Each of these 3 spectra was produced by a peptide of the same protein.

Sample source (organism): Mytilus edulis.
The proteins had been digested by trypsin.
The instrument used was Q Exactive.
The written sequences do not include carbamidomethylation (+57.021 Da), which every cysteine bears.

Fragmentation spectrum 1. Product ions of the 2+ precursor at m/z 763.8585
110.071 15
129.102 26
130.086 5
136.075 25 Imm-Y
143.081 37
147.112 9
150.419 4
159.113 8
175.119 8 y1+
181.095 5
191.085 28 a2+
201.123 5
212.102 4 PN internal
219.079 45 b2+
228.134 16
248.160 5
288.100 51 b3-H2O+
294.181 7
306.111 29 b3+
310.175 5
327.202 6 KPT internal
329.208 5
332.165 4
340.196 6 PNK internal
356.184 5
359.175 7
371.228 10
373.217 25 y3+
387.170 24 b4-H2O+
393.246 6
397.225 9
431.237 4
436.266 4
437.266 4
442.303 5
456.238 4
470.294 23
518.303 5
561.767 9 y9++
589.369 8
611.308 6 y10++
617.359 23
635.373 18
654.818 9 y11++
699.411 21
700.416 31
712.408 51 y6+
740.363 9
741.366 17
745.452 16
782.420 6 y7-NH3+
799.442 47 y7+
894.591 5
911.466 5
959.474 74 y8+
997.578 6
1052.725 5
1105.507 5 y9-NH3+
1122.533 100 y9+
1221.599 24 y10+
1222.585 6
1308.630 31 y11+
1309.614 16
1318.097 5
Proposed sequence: SMSVYCSPNKPTR (99%)

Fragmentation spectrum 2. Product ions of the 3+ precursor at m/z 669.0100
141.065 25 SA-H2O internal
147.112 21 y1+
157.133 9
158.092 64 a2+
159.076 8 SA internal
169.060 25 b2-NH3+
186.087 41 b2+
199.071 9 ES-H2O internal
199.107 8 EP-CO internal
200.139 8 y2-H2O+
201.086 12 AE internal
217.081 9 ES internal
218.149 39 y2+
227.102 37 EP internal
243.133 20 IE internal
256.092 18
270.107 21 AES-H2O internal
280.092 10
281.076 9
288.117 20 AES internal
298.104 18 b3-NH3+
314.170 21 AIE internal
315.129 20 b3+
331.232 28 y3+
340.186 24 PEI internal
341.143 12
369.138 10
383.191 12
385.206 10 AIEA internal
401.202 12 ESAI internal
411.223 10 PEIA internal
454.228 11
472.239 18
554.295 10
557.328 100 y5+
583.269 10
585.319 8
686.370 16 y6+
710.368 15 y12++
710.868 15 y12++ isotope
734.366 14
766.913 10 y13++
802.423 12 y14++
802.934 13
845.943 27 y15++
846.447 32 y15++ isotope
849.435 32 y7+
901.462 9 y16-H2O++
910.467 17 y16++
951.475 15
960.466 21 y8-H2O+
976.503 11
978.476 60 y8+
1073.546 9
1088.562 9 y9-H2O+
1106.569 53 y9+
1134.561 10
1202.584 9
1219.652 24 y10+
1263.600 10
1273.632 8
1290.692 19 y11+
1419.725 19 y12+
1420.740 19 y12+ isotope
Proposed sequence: NAESAIEALKEYEPEIAK (99%)

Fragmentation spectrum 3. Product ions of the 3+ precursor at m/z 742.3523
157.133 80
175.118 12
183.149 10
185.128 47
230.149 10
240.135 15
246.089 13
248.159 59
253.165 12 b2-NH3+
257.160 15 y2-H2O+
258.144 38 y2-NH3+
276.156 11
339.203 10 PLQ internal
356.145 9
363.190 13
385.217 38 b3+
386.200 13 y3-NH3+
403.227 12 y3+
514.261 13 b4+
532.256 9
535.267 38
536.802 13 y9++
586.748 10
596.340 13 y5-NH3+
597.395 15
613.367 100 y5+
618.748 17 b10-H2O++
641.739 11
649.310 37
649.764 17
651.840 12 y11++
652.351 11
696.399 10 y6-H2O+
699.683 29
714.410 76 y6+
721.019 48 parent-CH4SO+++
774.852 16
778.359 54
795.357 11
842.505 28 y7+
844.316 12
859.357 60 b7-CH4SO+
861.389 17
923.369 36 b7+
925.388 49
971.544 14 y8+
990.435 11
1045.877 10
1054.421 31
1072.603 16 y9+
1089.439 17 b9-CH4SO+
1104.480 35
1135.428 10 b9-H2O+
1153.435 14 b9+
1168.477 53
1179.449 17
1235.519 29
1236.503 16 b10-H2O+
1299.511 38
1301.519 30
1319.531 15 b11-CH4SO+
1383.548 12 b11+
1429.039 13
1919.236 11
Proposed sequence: IRDEM(ox)M(ox)DTETEKTPLQQK (99%)
Another precursor seems to contribute: AIMNEM(ox)ENTADTK, 2+, precursor 742.32. Ions: 185.128: b2+; 248.159: y2+; 535.267: y5+; 649.310: y6+; 778.359: y7+; 925.388: y8+; 1168.477: y10+; 1299.511: y11+

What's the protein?
Calcium-transporting ATPase (MEDL_15217, A0A8S3R0W7).

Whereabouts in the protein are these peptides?
NAESAIEALKEYEPEIAK (19-36), IRDEMMDTETEKTPLQQK (143-160), SMSVYCSPNKPTR (401-413).

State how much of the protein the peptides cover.
49 of 907 residues (5%).